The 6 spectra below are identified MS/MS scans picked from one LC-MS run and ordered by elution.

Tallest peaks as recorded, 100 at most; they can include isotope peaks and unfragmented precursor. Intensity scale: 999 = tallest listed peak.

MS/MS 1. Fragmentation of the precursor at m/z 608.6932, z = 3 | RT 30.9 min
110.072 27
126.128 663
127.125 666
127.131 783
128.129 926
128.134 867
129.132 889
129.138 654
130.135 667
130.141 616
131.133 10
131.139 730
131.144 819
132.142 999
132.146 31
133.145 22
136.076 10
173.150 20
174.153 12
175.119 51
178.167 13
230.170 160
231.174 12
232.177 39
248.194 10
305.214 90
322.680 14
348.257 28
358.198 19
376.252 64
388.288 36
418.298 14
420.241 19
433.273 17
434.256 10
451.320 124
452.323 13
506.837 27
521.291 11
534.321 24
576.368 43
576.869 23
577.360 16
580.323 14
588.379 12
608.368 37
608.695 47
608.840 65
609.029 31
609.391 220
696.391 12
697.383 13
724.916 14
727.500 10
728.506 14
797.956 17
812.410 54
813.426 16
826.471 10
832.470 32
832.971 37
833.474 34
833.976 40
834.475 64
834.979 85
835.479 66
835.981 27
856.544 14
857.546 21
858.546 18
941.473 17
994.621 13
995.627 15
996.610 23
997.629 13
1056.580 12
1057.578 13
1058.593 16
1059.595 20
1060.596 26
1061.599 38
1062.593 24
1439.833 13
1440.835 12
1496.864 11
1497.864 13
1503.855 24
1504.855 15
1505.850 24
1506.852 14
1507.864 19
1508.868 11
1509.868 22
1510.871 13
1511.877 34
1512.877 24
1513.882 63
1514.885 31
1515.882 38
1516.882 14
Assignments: 451.320 -> y1+ +K(tmtpro), 506.837 -> y3++ +EK(tmtpro), 724.916 -> y7++, 376.252 -> b1+ +(tmtpro)-A, 433.273 -> b2+ +G, 534.321 -> b3+ +T, 697.383 -> b4+ +Y, 812.410 -> b5+ +D, 348.257 -> a1+, 608.695 -> precursor+++, 136.076 -> immonium Y, 305.214 -> tag ion, 126.128 -> tag reporter, 127.125 -> tag reporter, 127.131 -> tag reporter, 128.129 -> tag reporter, 128.134 -> tag reporter, 129.132 -> tag reporter, 129.138 -> tag reporter, 130.135 -> tag reporter, 130.141 -> tag reporter, 131.133 -> tag reporter, 131.139 -> tag reporter, 131.144 -> tag reporter, 132.142 -> tag reporter, 132.146 -> tag reporter, 133.145 -> tag reporter, 452.323 -> y1+ isotope, 609.029 -> precursor+++ isotope
Best candidate: (tmtpro)-AGTYDEK(tmtpro)K(tmtpro)
How sure: 0.99

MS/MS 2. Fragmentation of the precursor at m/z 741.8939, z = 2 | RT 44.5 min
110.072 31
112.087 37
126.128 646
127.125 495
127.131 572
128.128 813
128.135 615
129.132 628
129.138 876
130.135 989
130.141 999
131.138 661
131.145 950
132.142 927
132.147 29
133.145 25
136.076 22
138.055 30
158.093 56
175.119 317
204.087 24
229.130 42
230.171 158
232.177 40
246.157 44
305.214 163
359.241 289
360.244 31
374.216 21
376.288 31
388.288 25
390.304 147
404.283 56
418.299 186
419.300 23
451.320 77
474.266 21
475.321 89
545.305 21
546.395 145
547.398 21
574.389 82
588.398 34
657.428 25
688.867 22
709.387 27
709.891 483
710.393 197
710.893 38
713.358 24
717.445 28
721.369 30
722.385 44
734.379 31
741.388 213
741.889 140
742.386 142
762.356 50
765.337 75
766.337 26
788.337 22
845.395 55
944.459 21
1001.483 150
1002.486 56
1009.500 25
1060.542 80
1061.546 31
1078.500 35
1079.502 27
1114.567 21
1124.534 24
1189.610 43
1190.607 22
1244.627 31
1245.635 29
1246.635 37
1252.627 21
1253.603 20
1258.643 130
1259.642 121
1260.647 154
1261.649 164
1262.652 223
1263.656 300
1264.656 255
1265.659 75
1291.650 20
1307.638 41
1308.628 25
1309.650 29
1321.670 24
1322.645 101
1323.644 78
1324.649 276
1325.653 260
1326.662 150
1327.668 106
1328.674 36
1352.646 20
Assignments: 175.119 -> y1+ +R, 246.157 -> y2+ +A, 359.241 -> y3+ +I, 474.266 -> y4+ +D, 545.305 -> y5+ +A, 762.356 -> y7+ +GC(cam), 418.299 -> b1+ +(tmtpro)-I, 475.321 -> b2+ +G, 574.389 -> b3+ +V, 1124.534 -> b8+, 158.093 -> y1-NH3+, 229.130 -> y2-NH3+, 845.395 -> y8-CH4SO+, 944.459 -> y9-CH4SO+, 1001.483 -> y10-CH4SO+, 657.428 -> b4-CH4SO+, 1060.542 -> b8-CH4SO+, 390.304 -> a1+, 546.395 -> a3+, 709.891 -> precursor-CH4SO++, 741.889 -> precursor++, 112.087 -> immonium R-NH3, 305.214 -> tag ion, 126.128 -> tag reporter, 127.125 -> tag reporter, 127.131 -> tag reporter, 128.128 -> tag reporter, 128.135 -> tag reporter, 129.132 -> tag reporter, 129.138 -> tag reporter, 130.135 -> tag reporter, 130.141 -> tag reporter, 131.138 -> tag reporter, 131.145 -> tag reporter, 132.142 -> tag reporter, 132.147 -> tag reporter, 133.145 -> tag reporter, 360.244 -> y3+ isotope, 419.300 -> b1+ isotope, 547.398 -> a3+ isotope, 710.393 -> precursor-CH4SO++ isotope, 710.893 -> precursor-CH4SO++ 2nd isotope, 742.386 -> precursor++ isotope, 1002.486 -> y10-CH4SO+ isotope, 1061.546 -> b8-CH4SO+ isotope
Best candidate: (tmtpro)-IGVM(ox)GC(cam)ADIAR
How sure: 0.99

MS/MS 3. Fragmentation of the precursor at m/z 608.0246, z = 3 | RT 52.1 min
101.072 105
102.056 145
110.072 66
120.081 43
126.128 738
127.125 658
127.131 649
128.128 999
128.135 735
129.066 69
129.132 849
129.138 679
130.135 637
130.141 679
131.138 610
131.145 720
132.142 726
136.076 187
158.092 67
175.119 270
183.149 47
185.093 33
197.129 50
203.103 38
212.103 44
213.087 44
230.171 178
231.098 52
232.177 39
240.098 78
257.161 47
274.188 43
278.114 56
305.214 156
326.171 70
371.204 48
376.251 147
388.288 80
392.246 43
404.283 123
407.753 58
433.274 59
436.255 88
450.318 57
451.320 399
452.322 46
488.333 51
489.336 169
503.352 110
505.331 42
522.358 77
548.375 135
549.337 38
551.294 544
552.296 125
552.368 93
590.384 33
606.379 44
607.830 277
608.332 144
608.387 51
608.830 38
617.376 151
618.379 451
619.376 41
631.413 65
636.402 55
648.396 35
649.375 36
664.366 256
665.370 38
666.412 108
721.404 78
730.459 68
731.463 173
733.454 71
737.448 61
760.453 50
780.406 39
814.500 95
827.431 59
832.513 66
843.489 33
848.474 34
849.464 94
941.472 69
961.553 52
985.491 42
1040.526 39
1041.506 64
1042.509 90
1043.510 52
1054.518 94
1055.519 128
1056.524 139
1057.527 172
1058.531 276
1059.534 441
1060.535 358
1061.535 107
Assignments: 451.320 -> y1+ +K(tmtpro), 522.358 -> y2+ +A, 636.402 -> y3+ +N, 733.454 -> y4+ +P, 848.474 -> y5+ +D, 404.283 -> b1+ +(tmtpro)-V, 503.352 -> b2+ +V, 631.413 -> b3+ +Q, 760.453 -> b4+ +E, 505.331 -> y2-NH3+, 843.489 -> b5-H2O+, 101.072 -> immonium Q, 102.056 -> immonium E, 305.214 -> tag ion, 126.128 -> tag reporter, 127.125 -> tag reporter, 127.131 -> tag reporter, 128.128 -> tag reporter, 128.135 -> tag reporter, 129.132 -> tag reporter, 129.138 -> tag reporter, 130.135 -> tag reporter, 130.141 -> tag reporter, 131.138 -> tag reporter, 131.145 -> tag reporter, 132.142 -> tag reporter, 452.322 -> y1+ isotope
Best candidate: (tmtpro)-VVQETIDPNAK(tmtpro)
How sure: 0.90
Likely co-fragmented peptide: (tmtpro)-MLDYNVR, 2+, precursor 607.83. Ions: 175.119 -> y1+, 274.188 -> y2+, 549.337 -> b2+, 551.294 -> y4+, 664.366 -> b3+, 827.431 -> b4+, 941.472 -> b5+

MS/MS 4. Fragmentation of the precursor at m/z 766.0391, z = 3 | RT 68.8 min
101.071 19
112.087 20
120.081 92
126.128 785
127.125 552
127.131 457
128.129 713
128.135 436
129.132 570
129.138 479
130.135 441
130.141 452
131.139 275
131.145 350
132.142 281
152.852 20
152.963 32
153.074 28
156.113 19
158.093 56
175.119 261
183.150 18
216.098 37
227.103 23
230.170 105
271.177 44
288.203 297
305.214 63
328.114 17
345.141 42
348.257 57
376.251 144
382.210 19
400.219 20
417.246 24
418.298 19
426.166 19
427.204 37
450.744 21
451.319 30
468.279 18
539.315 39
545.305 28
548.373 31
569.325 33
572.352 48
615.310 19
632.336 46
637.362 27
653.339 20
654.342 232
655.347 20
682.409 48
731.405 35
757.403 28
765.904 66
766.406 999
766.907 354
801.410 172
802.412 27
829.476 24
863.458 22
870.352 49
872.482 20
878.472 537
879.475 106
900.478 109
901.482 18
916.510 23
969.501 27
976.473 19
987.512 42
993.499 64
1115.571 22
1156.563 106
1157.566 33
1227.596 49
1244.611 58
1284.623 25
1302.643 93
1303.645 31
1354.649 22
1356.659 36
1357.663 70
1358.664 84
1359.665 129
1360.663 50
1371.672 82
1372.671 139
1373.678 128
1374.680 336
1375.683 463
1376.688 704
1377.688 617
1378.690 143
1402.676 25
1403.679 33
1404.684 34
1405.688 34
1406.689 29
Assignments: 175.119 -> y1+ +R, 427.204 -> y3+ +HD, 870.352 -> y7+, 468.279 -> b1+ +(tmtpro)-Y, 569.325 -> b2+ +T, 682.409 -> b3+ +I, 829.476 -> b4+ +F, 916.510 -> b5+ +S, 158.093 -> y1-NH3+, 101.071 -> immonium Q, 112.087 -> immonium R-NH3, 120.081 -> immonium F, 305.214 -> tag ion, 126.128 -> tag reporter, 127.125 -> tag reporter, 127.131 -> tag reporter, 128.129 -> tag reporter, 128.135 -> tag reporter, 129.132 -> tag reporter, 129.138 -> tag reporter, 130.135 -> tag reporter, 130.141 -> tag reporter, 131.139 -> tag reporter, 131.145 -> tag reporter, 132.142 -> tag reporter
Best candidate: (tmtpro)-YTIFSPLDGQPC(cam)ADHDR
How sure: 0.90
Likely co-fragmented peptide: (tmtpro)-AYDFVSQEIR, 2+, precursor 766.41. Ions: 288.203 -> y2+, 417.246 -> y3+, 539.315 -> b2+, 545.305 -> y4+, 632.336 -> y5+, 654.342 -> b3+, 731.405 -> y6+, 801.410 -> b4+, 878.472 -> y7+, 900.478 -> b5+, 987.512 -> b6+, 993.499 -> y8+, 1115.571 -> b7+, 1156.563 -> y9+, 1244.611 -> b8+

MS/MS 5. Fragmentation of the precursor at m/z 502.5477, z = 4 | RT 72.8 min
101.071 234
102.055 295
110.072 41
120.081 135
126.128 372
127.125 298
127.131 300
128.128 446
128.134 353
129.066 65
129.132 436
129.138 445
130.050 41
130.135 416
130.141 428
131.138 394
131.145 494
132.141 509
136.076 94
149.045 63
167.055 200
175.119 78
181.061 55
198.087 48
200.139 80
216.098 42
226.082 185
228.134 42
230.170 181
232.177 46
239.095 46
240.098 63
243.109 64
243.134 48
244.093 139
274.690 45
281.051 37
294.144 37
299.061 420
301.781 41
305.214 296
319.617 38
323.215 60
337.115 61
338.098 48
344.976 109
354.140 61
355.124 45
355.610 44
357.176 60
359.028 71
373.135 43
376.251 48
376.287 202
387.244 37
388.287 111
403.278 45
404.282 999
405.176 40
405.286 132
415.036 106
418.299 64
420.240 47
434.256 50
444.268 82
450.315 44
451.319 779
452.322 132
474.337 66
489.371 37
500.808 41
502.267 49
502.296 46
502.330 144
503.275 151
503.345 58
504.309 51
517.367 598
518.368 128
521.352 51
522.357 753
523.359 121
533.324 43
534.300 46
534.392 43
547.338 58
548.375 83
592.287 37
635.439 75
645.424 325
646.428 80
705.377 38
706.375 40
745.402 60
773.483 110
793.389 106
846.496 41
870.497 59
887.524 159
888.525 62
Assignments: 451.319 -> y1+ +K(tmtpro), 522.357 -> y2+ +A, 635.439 -> y3+ +L, 404.282 -> b1+ +(tmtpro)-V, 517.367 -> b2+ +I, 645.424 -> b3+ +Q, 773.483 -> b4+ +Q, 887.524 -> b5+ +N, 870.497 -> b5-NH3+, 376.287 -> a1+, 489.371 -> a2+, 200.139 -> int. NI-CO, 216.098 -> int. EN-CO, 226.082 -> int. EN-H2O, 228.134 -> int. NI, 243.109 -> int. QN, 243.134 -> int. IE, 244.093 -> int. EN, 355.124 -> int. ENE-H2O, 357.176 -> int. NIE, 373.135 -> int. ENE, 101.071 -> immonium Q, 102.055 -> immonium E, 305.214 -> tag ion, 126.128 -> tag reporter, 127.125 -> tag reporter, 127.131 -> tag reporter, 128.128 -> tag reporter, 128.134 -> tag reporter, 129.132 -> tag reporter, 129.138 -> tag reporter, 130.135 -> tag reporter, 130.141 -> tag reporter, 131.138 -> tag reporter, 131.145 -> tag reporter, 132.141 -> tag reporter, 405.286 -> b1+ isotope, 452.322 -> y1+ isotope, 518.368 -> b2+ isotope, 523.359 -> y2+ isotope, 646.428 -> b3+ isotope, 888.525 -> b5+ isotope
Best candidate: (tmtpro)-VIQQNIENELAK(tmtpro)
How sure: 0.99

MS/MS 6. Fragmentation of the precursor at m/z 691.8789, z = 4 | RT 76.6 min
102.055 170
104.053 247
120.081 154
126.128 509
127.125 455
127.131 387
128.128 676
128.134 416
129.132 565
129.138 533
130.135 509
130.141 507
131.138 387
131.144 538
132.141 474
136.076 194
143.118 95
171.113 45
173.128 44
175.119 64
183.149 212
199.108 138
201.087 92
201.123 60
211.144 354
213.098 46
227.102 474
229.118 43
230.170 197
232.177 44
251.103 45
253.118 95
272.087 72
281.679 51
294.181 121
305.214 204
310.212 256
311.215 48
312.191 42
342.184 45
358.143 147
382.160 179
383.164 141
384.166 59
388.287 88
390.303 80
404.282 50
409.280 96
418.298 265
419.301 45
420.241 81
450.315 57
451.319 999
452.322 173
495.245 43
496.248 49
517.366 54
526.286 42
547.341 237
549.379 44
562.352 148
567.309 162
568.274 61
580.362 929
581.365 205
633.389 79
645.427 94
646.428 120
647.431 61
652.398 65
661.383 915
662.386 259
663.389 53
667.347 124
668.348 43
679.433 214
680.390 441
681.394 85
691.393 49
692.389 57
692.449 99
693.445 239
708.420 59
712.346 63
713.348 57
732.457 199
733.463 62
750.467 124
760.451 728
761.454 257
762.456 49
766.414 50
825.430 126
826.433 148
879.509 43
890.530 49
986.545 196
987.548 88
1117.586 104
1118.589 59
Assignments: 451.319 -> y1+ +K(tmtpro), 580.362 -> y2+ +E, 679.433 -> y3+ +V, 750.467 -> y4+ +A, 879.509 -> y5+ +E, 418.298 -> b1+ +(tmtpro)-I, 547.341 -> b2+ +E, 661.383 -> b3+ +N, 760.451 -> b4+ +V, 986.545 -> b6+ +PE, 1117.586 -> b7+ +M, 562.352 -> y2-H2O+, 281.679 -> y2-H2O++, 732.457 -> y4-H2O+, 390.303 -> a1+, 633.389 -> a3+, 143.118 -> int. AV-CO, 171.113 -> int. AV, 183.149 -> int. PL-CO, 199.108 -> int. PE-CO, 201.087 -> int. AE, 201.123 -> int. VE-CO, 211.144 -> int. PL, 227.102 -> int. PE, 229.118 -> int. VE, 310.212 -> int. PLV, 342.184 -> int. MPL, 358.143 -> int. PEM, 409.280 -> int. PLVV, 667.347 -> int. PEMPLV, 102.055 -> immonium E, 104.053 -> immonium M, 305.214 -> tag ion, 126.128 -> tag reporter, 127.125 -> tag reporter, 127.131 -> tag reporter, 128.128 -> tag reporter, 128.134 -> tag reporter, 129.132 -> tag reporter, 129.138 -> tag reporter, 130.135 -> tag reporter, 130.141 -> tag reporter, 131.138 -> tag reporter, 131.144 -> tag reporter, 132.141 -> tag reporter, 311.215 -> int. PLV isotope, 419.301 -> b1+ isotope, 452.322 -> y1+ isotope, 581.365 -> y2+ isotope, 662.386 -> b3+ isotope, 663.389 -> b3+ 2nd isotope, 668.348 -> int. PEMPLV isotope, 733.463 -> y4-H2O+ isotope, 761.454 -> b4+ isotope, 762.456 -> b4+ 2nd isotope, 987.548 -> b6+ isotope, 1118.589 -> b7+ isotope
Best candidate: (tmtpro)-IENVPEMPLVVSDSAEAVEK(tmtpro)
How sure: 0.99

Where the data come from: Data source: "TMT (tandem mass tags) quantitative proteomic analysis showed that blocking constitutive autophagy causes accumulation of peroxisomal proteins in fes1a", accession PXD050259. Source organism: Arabidopsis thaliana. Sample conditions: material: seedlings; medium: MS solid medium. The protein sample was treated with trypsin for digestion. The spectra come from Q Exactive HF, and fragmentation was by HCD.